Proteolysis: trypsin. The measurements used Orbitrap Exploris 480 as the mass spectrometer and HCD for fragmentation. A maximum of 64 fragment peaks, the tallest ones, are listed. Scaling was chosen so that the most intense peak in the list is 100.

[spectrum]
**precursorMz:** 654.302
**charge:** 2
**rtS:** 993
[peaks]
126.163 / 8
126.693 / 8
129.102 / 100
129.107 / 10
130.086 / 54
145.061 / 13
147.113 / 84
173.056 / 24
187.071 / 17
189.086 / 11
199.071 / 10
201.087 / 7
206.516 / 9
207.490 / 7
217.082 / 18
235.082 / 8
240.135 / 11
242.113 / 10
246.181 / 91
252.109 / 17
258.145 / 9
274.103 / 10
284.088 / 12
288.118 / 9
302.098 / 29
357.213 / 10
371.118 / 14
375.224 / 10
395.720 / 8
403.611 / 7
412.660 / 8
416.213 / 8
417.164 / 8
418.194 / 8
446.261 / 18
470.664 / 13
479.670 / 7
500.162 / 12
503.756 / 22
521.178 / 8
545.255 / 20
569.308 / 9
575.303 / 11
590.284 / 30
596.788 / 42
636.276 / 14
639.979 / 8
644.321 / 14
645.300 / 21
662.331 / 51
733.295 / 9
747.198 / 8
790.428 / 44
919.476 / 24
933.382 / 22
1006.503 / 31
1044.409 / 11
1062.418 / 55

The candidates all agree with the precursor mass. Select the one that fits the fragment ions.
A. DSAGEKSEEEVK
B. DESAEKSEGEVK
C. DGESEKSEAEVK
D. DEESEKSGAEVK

Select C (DGESEKSEAEVK). Per candidate, the matched b and y ions number 7 for A, 6 for B, 17 for C and 7 for D.

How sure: 99%
Peaks accounted for:
m/z 147.11: y1 +K
m/z 246.18: y2 +V
m/z 375.22: y3 +E
m/z 446.26: y4 +A
m/z 575.30: y5 +E
m/z 662.33: y6 +S
m/z 790.43: y7 +K
m/z 395.72: y7^2+
m/z 919.48: y8 +E
m/z 1006.50: y9 +S
m/z 503.76: y9^2+
m/z 596.79: y11^2+ +GE
m/z 173.06: b2 +DG
m/z 302.10: b3 +E
m/z 733.30: b7
m/z 933.38: b9 +EA
m/z 1062.42: b10 +E
m/z 129.10: y1-H2O
m/z 130.09: y1-NH3
m/z 357.21: y3-H2O
m/z 644.32: y6-H2O
m/z 284.09: b3-H2O
m/z 371.12: b4-H2O
m/z 500.16: b5-H2O
m/z 1044.41: b10-H2O
m/z 145.06: a2
m/z 274.10: a3
m/z 645.30: precursor-H2O^2+
m/z 187.07: internal GE
m/z 189.09: internal ES-CO
m/z 199.07: internal ES-H2O
m/z 201.09: internal EA
m/z 217.08: internal ES
m/z 240.14: internal EK-H2O
m/z 258.15: internal EK
m/z 288.12: internal SEA
m/z 416.21: internal KSEA
m/z 417.16: internal SEAE